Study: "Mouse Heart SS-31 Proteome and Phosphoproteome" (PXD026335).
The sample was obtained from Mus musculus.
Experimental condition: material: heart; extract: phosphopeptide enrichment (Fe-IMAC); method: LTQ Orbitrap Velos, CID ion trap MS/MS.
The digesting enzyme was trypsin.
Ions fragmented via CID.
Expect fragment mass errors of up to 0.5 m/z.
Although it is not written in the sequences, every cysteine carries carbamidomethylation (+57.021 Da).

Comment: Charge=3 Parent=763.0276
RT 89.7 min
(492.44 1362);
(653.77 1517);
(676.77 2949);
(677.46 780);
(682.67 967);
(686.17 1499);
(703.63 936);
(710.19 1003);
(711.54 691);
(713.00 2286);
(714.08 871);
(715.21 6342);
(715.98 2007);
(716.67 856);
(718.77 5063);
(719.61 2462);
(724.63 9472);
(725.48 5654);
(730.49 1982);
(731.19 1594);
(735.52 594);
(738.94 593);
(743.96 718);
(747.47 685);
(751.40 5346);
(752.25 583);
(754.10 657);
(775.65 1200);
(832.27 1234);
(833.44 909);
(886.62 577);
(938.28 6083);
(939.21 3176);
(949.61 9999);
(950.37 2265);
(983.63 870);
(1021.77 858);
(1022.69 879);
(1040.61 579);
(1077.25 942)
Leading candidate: GSTS[+79.9663]PDLLMHQGPPDTAEIIK (confidence 0.65); alternatively GS[+79.9663]TSPDLLMHQGPPDTAEIIK (confidence 0.20)
Observed mass: 2286.061 Da
Ions assigned for the first candidate: {"886.62": "y8", "983.63": "y9", "492.44": "y9++", "1040.61": "y10", "653.77": "y12++", "718.77": "y13++", "775.65": "y14++", "832.27": "y15++", "938.28": "y17++", "1021.77": "y18++", "715.21": "y19+++", "711.54": "y20-H3PO4+++", "730.49": "precursor-H3PO4+++"}